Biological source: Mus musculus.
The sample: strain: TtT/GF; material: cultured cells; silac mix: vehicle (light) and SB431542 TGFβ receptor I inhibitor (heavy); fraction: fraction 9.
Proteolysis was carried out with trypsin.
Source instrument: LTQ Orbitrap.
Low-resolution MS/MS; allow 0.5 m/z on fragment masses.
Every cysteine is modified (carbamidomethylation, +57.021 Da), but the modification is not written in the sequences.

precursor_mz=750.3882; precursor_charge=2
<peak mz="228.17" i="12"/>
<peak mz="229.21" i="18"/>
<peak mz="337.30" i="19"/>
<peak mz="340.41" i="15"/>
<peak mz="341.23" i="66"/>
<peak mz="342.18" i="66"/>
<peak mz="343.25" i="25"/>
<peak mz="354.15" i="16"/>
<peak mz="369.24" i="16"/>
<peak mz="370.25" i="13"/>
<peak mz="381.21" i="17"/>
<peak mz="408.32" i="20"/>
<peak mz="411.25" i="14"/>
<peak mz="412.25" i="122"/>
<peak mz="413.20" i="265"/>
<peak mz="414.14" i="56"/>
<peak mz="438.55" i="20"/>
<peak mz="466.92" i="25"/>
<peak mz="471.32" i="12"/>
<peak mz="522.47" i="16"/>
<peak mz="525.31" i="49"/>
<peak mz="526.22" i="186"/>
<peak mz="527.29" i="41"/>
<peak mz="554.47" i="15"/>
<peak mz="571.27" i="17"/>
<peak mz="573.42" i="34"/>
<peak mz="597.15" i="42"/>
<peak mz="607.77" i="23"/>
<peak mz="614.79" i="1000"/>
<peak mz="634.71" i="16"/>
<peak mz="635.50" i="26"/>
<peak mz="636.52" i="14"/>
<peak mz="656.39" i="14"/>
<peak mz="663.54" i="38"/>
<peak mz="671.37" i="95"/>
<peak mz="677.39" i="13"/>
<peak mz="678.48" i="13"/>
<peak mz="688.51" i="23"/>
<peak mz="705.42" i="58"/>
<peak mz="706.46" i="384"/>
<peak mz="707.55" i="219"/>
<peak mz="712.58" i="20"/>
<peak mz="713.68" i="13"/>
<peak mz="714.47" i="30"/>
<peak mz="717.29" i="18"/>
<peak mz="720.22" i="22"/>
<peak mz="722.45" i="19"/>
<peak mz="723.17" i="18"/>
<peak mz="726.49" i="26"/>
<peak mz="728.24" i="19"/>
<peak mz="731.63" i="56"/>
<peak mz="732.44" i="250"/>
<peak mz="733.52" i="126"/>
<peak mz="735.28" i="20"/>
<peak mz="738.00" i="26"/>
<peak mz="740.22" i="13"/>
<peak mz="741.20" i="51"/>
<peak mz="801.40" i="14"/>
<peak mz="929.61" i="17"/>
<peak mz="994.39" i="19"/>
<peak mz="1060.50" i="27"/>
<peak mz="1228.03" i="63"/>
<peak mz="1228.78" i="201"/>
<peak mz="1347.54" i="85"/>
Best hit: SAIPAMQLDCFIK(+6), firm
Modifications: a heavy SILAC label on K13
Precursor error: -0.1 ppm
Explained intensity: 53%
Bond coverage: 7 of 12
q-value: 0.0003
Taxon: Mus musculus
Neutral mass: 1498.762 Da
Order not fixed by the main ion series: A2-I3, P4-A5, M6-L8, F11-I12
Ions assigned:
a4: 341.23
a5: 412.25
y3: 413.20
y3+i: 414.14
y4: 573.42
y10²⁺: 614.79
y5: 688.51
y12²⁺: 706.46
y8: 1060.50
y10: 1228.78
b12: 1347.54